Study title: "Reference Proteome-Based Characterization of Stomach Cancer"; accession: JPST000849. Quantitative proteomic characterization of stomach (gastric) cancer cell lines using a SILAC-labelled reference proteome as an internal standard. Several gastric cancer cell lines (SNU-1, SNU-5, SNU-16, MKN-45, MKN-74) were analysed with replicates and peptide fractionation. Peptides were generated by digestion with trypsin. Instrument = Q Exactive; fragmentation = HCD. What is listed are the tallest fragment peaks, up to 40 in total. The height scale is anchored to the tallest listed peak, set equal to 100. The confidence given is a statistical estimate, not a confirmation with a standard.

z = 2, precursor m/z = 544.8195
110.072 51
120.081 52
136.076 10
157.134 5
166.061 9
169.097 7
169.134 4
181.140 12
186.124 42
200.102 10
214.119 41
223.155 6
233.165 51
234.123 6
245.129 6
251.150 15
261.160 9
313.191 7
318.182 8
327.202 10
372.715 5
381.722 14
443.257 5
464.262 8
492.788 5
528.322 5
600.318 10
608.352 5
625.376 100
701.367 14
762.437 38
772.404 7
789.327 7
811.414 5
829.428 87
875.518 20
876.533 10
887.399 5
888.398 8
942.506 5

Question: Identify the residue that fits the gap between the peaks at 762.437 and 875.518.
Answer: That is a gap of 113.081, so it matches leucine or isoleucine (L/I) (residue mass 113.084).

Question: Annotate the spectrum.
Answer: 110.072 immonium H, 120.081 immonium F, 181.140 y1, 186.124 a2, 214.119 b2, 223.155 int. IH-CO, 233.165 int. FL-CO, 245.129 int. PF, 251.150 int. IH, 261.160 int. FL, 313.191 y5 2+, 327.202 b3, 372.715 y6-H2O 2+, 381.722 y6 2+, 464.262 b4, 528.322 y4, 608.352 y5-NH3, 625.376 y5, 762.437 y6, 875.518 y7

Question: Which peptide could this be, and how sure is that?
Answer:
1. NVIHPFLSR[+6.0201] (99%)